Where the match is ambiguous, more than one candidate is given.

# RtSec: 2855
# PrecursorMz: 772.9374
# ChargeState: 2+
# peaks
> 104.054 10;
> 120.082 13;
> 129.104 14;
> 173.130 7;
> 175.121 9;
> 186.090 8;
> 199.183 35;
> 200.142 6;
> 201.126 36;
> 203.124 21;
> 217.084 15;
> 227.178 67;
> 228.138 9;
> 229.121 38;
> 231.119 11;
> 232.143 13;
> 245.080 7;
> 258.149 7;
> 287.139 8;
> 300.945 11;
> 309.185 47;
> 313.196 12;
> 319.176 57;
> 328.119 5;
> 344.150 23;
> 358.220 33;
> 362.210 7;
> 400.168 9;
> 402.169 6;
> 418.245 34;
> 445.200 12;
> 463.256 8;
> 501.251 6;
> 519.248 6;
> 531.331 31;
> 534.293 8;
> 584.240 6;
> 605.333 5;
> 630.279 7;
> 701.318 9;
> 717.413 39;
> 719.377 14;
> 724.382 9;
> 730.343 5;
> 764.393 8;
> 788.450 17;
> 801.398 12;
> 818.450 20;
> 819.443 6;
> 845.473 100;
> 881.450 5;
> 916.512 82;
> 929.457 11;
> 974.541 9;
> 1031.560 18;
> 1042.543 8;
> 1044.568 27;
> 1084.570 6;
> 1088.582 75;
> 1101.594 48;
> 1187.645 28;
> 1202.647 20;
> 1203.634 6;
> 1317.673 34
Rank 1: LIMVGGGVVNAATSQK (firm, 99%)
Mods: none
Elemental formula: C66H117N19O21S
Theoretical neutral mass: 1543.8392 Da
Protein: ABC transporter permease/substrate binding protein (KIJ07_03280, A0ABS7V255)
Cleavage: one end was not made by the enzyme
Residues the ladder does not order: G7-V8, S14-K16
Peaks accounted for: {"1088.582": "y12", "227.178": "b2", "199.183": "a2", "358.220": "b3", "1187.645": "y13", "818.450": "y8", "1031.560": "y11", "719.377": "y7", "129.104": "y1-18", "104.054": "Imm-M", "974.541": "y10", "534.293": "y5", "463.256": "y4", "258.149": "y2-17", "362.210": "y3", "605.333": "y6"}

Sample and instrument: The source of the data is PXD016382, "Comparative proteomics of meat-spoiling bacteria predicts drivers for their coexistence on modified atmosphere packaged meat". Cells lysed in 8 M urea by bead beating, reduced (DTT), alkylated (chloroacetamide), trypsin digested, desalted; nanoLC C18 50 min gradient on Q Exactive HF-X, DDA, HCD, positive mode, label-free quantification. Experimental condition: material: bacterial cells; medium: meat simulation medium; time: exponential growth phase. Proteins were subjected to digestion with trypsin. Which instrument and fragmentation? Q Exactive HF-X and HCD.